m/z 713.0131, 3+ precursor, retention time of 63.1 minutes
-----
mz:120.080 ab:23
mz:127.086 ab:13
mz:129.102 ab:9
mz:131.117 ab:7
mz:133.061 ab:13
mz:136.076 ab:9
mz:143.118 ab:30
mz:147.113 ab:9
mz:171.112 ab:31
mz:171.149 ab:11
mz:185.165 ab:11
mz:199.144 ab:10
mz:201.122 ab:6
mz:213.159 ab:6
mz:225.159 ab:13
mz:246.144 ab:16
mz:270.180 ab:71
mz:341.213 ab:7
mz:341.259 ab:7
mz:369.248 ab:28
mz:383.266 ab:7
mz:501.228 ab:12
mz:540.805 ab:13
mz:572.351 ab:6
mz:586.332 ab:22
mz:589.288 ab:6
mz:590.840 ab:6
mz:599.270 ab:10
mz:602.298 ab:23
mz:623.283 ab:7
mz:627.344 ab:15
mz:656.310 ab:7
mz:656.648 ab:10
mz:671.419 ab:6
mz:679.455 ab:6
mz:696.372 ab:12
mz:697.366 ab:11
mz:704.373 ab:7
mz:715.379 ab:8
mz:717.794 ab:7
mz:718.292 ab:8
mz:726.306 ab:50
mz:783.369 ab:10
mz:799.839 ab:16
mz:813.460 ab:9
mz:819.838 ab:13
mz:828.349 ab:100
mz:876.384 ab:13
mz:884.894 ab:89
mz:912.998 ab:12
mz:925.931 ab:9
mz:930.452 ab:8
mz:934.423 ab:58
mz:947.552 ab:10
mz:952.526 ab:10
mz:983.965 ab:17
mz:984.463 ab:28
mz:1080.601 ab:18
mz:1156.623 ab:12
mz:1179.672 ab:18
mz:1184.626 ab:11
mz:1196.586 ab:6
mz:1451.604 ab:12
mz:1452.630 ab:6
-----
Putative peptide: unassigned

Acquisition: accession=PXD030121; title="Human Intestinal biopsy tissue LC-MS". The sample material stems from Homo sapiens. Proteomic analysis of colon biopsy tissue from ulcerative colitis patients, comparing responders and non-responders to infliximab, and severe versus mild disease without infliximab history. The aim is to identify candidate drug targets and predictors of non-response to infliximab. Sample details: material: colon biopsy tissue; clinical group: severe ulcerative colitis; treatment: none (no infliximab history). The protein sample was treated with trypsin for digestion. Precursors were fragmented using HCD; instrument: Orbitrap Exploris 480.